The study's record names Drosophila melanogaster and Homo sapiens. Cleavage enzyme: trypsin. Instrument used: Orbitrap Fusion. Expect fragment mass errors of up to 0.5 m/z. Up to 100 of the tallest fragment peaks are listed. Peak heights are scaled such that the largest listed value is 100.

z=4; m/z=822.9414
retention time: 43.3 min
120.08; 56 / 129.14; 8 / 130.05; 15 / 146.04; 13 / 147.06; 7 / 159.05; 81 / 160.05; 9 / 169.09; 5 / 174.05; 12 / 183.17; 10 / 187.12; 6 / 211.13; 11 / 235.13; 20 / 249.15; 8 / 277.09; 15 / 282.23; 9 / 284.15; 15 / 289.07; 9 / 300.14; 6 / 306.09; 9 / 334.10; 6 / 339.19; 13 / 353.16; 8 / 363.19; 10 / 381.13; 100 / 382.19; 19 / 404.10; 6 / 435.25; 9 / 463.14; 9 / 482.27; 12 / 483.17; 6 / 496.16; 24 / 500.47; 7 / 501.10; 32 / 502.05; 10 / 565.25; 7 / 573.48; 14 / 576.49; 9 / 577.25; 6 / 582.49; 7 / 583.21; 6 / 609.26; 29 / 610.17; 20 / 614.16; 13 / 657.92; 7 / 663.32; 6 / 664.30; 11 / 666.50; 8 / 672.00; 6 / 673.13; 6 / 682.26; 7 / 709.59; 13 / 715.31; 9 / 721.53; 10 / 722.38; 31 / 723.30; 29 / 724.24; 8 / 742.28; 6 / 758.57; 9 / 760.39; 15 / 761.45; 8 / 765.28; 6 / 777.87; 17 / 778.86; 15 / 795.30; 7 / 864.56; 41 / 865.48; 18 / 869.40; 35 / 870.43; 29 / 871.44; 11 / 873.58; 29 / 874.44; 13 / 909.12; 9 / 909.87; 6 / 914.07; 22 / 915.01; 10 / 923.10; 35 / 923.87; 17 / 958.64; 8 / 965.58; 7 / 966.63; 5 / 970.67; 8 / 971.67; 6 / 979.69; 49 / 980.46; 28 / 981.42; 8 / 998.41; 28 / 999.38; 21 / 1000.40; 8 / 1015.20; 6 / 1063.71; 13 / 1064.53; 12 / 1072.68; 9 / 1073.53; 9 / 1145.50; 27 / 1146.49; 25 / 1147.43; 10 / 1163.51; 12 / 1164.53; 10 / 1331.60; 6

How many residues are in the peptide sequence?
It contains 28 residues.

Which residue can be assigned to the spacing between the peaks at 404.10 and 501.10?
The peaks are 97.00 apart, matching proline (P) with residue mass 97.05.

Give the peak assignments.
m/z 120.08: immonium F
m/z 130.05: y1-NH3
m/z 146.04: a1
m/z 159.05: immonium W
m/z 174.05: b1
m/z 284.15: y2
m/z 289.07: b2
m/z 381.13: y3
m/z 382.19: y3 iso1
m/z 404.10: b3
m/z 435.25: y7^2
m/z 496.16: y4
m/z 501.10: b4
m/z 502.05: b4 iso1
m/z 609.26: y5
m/z 614.16: b5
m/z 666.50: y10^2
m/z 722.38: y6
m/z 742.28: b6
m/z 758.57: b14^2
m/z 864.56: b16-H2O^2
m/z 869.40: y7
m/z 873.58: b16^2
m/z 914.07: b17-H2O^2 or y15-H2O^2
m/z 923.10: b17^2 or y15^2
m/z 958.64: y16^2
m/z 979.69: b18^2
m/z 998.41: y8
m/z 999.38: y8 iso1
m/z 1015.20: y17^2
m/z 1063.71: y18^2 or b19-H2O^2
m/z 1072.68: b19^2
m/z 1145.50: y9
m/z 1163.51: b10
m/z 1164.53: b10 iso1
m/z 1331.60: y10

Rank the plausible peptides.
1. [Acetyl]-MDDPLKPKPVPLAAETVLWFEFLLDPHK | confident

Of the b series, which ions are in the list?
b1, b2, b3, b4, b5, b6, b10, b14, b16, b18 and b19.